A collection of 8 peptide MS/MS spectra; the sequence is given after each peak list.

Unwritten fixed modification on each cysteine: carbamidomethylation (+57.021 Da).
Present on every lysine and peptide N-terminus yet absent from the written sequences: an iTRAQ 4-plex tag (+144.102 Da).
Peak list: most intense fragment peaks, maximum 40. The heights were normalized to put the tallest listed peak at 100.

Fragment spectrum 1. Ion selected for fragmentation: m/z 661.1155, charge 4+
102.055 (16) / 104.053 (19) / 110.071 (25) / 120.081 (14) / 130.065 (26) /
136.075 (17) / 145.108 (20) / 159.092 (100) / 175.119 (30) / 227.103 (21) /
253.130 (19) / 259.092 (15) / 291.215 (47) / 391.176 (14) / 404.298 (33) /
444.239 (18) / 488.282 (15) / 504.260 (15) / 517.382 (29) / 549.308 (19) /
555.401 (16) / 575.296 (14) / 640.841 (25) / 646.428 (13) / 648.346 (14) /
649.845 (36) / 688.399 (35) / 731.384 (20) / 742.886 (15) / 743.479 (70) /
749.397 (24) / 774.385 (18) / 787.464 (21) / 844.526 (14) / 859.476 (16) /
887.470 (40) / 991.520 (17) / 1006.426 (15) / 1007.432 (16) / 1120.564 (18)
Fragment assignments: 291.215 is y1 | 404.298 is y2 | 517.382 is y3 | 646.428 is y4 | 743.479 is y5 | 844.526 is y6 | 774.385 is b5 | 887.470 is b6 | 444.239 is b6²⁺ | 549.308 is b8²⁺ | 649.845 is b10²⁺ | 742.886 is b11²⁺ | 640.841 is b10-H2O²⁺ | 859.476 is a6 | 227.103 is PE internal | 102.055 is immonium E | 159.092 is immonium W | 145.108 is cleaved tag
Match: ERSEQIPLSNWAELTPELLK
Match probability: 99%
Modified residues: only the fixed ones
Chemical formula: C113[13C]6H193N29[15N]2O36
Bonds covered: 11 of 19
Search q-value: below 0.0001
Order not fixed by the main ion series: E1-Q5, P7-L8, S9-N10, A12-L14

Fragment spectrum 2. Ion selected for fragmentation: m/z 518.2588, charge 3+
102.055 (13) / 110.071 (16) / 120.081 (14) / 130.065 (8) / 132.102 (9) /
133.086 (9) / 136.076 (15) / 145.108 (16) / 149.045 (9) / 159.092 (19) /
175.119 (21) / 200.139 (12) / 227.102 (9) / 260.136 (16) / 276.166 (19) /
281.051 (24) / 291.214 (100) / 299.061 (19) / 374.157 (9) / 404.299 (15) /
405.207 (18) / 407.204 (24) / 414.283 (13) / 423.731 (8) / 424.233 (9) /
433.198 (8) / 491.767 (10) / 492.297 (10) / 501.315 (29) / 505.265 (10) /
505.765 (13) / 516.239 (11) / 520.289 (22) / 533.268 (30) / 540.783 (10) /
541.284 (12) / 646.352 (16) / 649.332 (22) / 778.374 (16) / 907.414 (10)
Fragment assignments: 175.119 is y1 | 276.166 is y2 | 405.207 is y3 | 533.268 is y4 | 646.352 is y5 | 260.136 is b1 | 407.204 is b2 | 520.289 is b3 | 649.332 is b4 | 778.374 is b5 | 907.414 is b6 | 516.239 is y4-NH3 | 492.297 is a3 | 102.055 is immonium E | 120.081 is immonium F | 145.108 is cleaved tag
Match: DFLEEELQETR
Match probability: 99%
Modified residues: only the fixed ones
Chemical formula: C64[13C]3H105N16[15N]O25
Bonds covered: 10 of 10
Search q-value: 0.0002
Order not fixed by the main ion series: none

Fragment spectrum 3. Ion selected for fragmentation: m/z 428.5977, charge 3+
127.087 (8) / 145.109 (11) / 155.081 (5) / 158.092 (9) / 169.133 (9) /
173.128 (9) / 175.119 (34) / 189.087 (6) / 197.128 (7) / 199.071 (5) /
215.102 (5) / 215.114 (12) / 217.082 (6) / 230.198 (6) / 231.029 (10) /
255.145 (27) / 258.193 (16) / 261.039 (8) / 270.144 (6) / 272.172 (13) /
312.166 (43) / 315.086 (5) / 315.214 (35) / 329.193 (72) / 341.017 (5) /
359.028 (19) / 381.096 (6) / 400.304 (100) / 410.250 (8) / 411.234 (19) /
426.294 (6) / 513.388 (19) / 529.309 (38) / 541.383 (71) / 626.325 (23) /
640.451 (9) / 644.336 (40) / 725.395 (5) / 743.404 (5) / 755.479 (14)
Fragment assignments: 175.119 is y1 | 272.172 is y2 | 329.193 is y3 | 529.309 is y5 | 644.336 is y6 | 743.404 is y7 | 258.193 is b1 | 315.214 is b2 | 541.383 is b4 | 640.451 is b5 | 755.479 is b6 | 158.092 is y1-NH3 | 255.145 is y2-NH3 | 312.166 is y3-NH3 | 410.250 is y4-H2O | 411.234 is y4-NH3 | 626.325 is y6-H2O | 725.395 is y7-H2O | 230.198 is a1 | 400.304 is a3 | 513.388 is a4 | 127.087 is GP-CO internal | 155.081 is GP internal | 189.087 is DT-CO internal | 199.071 is DT-H2O internal | 215.102 is VD internal | 217.082 is DT internal | 145.109 is cleaved tag
Match: LGLLVDTVGPR
Match probability: 99%
Modified residues: only the fixed ones
Chemical formula: C55[13C]3H102N15[15N]O16
Bonds covered: 8 of 10
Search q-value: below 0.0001
Order not fixed by the main ion series: T7-V8

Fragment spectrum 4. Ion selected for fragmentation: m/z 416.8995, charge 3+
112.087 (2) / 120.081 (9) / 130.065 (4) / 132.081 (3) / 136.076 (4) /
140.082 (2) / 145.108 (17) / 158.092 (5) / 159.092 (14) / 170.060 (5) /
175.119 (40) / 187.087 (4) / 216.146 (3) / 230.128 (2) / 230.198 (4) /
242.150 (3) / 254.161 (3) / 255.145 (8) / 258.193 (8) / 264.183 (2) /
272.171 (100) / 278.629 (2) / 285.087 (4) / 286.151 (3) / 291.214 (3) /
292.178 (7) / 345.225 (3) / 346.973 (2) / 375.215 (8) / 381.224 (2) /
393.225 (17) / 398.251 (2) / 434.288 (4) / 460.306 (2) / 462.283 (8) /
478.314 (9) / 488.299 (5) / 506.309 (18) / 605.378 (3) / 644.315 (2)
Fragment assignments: 175.119 is y1 | 272.171 is y2 | 644.315 is y5 | 292.178 is b1 | 393.225 is b2 | 506.309 is b3 | 605.378 is b4 | 158.092 is y1-NH3 | 254.161 is y2-H2O | 255.145 is y2-NH3 | 278.629 is y4-NH3²⁺ | 375.215 is b2-H2O | 488.299 is b3-H2O | 264.183 is a1 | 478.314 is a3 | 112.087 is immonium R-NH3 | 120.081 is immonium F | 159.092 is immonium W | 145.108 is cleaved tag
Match: FTLVAWDPR
Match probability: 99%
Modified residues: only the fixed ones
Chemical formula: C57[13C]3H89N14[15N]O14
Bonds covered: 6 of 8
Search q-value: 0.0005
Order not fixed by the main ion series: A5-D7

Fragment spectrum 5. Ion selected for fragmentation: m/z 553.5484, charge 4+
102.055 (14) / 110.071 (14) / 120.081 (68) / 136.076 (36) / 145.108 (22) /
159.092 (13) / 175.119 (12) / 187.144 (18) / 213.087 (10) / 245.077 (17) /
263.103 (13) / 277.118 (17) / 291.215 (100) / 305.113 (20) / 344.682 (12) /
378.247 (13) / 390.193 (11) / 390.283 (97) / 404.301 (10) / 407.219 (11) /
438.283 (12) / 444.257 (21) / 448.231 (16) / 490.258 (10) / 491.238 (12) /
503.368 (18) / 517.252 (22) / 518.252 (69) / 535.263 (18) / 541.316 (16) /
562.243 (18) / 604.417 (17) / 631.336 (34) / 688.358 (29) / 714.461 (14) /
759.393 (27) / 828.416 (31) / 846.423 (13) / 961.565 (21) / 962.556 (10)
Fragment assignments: 291.215 is y1 | 390.283 is y2 | 503.368 is y3 | 604.417 is y4 | 390.193 is b2 | 518.252 is b3 | 631.336 is b4 | 688.358 is b5 | 759.393 is b6 | 846.423 is b7 | 714.461 is y6-H2O | 828.416 is b7-H2O | 490.258 is a3 | 245.077 is DE internal | 263.103 is FD internal | 102.055 is immonium E | 120.081 is immonium F | 145.108 is cleaved tag
Match: NMQIGASLFDEEGATIVK
Match probability: 90%
Modified residues: only the fixed ones
Chemical formula: C91[13C]6H159N23[15N]2O31S
Bonds covered: 10 of 17
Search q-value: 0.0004
Order not fixed by the main ion series: N1-M2, L8-A14

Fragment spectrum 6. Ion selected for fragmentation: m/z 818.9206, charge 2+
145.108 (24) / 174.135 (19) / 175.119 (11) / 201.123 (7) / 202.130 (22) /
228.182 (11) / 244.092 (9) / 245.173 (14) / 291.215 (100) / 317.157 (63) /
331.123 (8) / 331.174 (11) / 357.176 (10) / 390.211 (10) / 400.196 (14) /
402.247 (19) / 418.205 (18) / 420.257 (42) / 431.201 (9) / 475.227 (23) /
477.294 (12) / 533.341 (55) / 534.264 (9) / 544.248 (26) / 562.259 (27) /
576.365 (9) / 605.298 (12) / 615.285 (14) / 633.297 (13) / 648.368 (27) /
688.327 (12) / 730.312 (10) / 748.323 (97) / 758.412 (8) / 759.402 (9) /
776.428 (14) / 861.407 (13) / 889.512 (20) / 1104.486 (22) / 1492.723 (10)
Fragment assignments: 291.215 is y1 | 420.257 is y2 | 533.341 is y3 | 648.368 is y4 | 776.428 is y5 | 889.512 is y6 | 202.130 is b1 | 317.157 is b2 | 418.205 is b3 | 475.227 is b4 | 562.259 is b5 | 633.297 is b6 | 748.323 is b7 | 861.407 is b8 | 1104.486 is b10 | 402.247 is y2-H2O | 758.412 is y5-H2O | 759.402 is y5-NH3 | 400.196 is b3-H2O | 544.248 is b5-H2O | 615.285 is b6-H2O | 730.312 is b7-H2O | 174.135 is a1 | 390.211 is a3 | 534.264 is a5 | 605.298 is a6 | 244.092 is QD internal | 331.123 is GSAD internal | 357.176 is DIQ internal | 145.108 is cleaved tag
Match: GDTGSADIQDLEK
Match probability: 99%
Modified residues: only the fixed ones
Chemical formula: C62[13C]6H113N17[15N]2O27
Bonds covered: 12 of 12
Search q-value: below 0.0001
Order not fixed by the main ion series: none

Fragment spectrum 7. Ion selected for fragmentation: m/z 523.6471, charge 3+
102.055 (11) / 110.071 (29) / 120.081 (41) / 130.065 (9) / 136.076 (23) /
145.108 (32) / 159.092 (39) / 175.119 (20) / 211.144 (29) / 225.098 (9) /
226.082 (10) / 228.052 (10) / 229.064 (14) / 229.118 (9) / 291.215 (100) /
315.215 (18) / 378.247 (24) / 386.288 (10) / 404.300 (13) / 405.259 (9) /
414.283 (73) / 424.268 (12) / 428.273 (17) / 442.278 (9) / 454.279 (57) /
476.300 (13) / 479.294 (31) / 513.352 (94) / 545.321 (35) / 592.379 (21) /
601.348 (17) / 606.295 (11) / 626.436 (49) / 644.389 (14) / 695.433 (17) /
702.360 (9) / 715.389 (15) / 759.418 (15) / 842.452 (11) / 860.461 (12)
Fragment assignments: 291.215 is y1 | 454.279 is y2 | 601.348 is y3 | 715.389 is y4 | 315.215 is b2 | 414.283 is b3 | 513.352 is b4 | 626.436 is b5 | 386.288 is a3 | 229.118 is VE internal | 102.055 is immonium E | 120.081 is immonium F | 136.076 is immonium Y | 145.108 is cleaved tag
Match: AVVVLVENFYK
Match probability: 99%
Modified residues: only the fixed ones
Chemical formula: C70[13C]6H121N15[15N]2O18
Bonds covered: 8 of 10
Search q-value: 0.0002
Order not fixed by the main ion series: A1-V2, V6-E7

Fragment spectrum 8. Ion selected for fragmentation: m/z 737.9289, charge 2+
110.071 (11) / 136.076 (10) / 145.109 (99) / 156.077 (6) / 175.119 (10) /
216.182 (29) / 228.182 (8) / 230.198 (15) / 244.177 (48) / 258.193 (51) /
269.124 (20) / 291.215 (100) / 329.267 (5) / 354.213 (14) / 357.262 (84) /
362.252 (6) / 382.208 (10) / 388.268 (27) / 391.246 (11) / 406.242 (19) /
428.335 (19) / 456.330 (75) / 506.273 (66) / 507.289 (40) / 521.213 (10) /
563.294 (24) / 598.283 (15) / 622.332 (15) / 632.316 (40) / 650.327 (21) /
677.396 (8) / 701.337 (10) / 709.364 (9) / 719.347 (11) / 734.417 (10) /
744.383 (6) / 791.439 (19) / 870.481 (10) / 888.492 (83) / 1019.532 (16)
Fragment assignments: 291.215 is y1 | 406.242 is y2 | 507.289 is y3 | 677.396 is y5 | 734.417 is y6 | 791.439 is y7 | 888.492 is y8 | 1019.532 is y9 | 258.193 is b1 | 357.262 is b2 | 456.330 is b3 | 870.481 is y8-H2O | 230.198 is a1 | 329.267 is a2 | 428.335 is a3 | 269.124 is PGGG internal | 382.208 is PGGGI internal | 145.109 is cleaved tag
Match: IVVMPGGGITDK
Match probability: 99%
Modified residues: only the fixed ones
Chemical formula: C60[13C]6H115N15[15N]2O18S
Bonds covered: 10 of 11
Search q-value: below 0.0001
Order not fixed by the main ion series: G8-I9

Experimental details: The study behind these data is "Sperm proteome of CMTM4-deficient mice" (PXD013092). Species: Mus musculus. Sample conditions: material: sperm; itraq mix: Cmtm4 knockout and wild type. The proteins had been digested by trypsin. The measurements were made on Q Exactive.